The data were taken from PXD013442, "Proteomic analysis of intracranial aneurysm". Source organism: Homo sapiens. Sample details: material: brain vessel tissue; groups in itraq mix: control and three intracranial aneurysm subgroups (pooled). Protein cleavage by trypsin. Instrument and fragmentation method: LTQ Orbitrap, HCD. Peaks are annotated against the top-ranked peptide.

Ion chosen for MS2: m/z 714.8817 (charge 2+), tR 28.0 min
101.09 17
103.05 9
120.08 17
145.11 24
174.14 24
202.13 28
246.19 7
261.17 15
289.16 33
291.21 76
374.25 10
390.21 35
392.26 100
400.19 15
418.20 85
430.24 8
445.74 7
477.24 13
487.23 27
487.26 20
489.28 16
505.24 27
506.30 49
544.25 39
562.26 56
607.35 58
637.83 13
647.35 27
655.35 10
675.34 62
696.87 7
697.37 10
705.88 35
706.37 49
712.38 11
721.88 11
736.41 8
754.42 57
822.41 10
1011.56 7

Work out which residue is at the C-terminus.
K = lysine.

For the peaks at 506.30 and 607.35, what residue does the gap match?
Observed difference: 101.05. Matching residue: threonine (T). Residue mass: 101.05.

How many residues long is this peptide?
11 residues.

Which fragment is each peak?
291.21: y1 +K(+144.10) | 392.26: y2 +T | 506.30: y3 +N | 607.35: y4 +T | 754.42: y5 +F | 1011.56: y8 +SGI | 202.13: b1 +(+144.10)-G | 289.16: b2 +S | 418.20: b3 +E | 505.24: b4 +S | 562.26: b5 +G | 675.34: b6 +I | 822.41: b7 +F | 374.25: y2-18 | 489.28: y3-17 | 736.41: y5-18 | 400.19: b3-18 | 487.23: b4-18 | 544.25: b5-18 | 174.14: a1 | 261.17: a2 | 390.21: a3 | 477.24: a4 | 647.35: a6 | 705.88: precursor-18^2 | 706.37: precursor-17^2 | 120.08: immonium F | 145.11: cleaved tag

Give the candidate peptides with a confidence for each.
  (+144.10)-GSESGIFTNTK(+144.10) (0.99)

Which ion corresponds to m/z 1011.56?
That peak, m/z 1011.56, is y8: the last 8 residues (SGIFTNTK), charge 1+.

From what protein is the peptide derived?
Fibrinogen alpha chain (FGA, P02671), residues 548 to 558.

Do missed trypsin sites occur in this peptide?
No.

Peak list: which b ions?
b1, b2, b3, b4, b5, b6 and b7.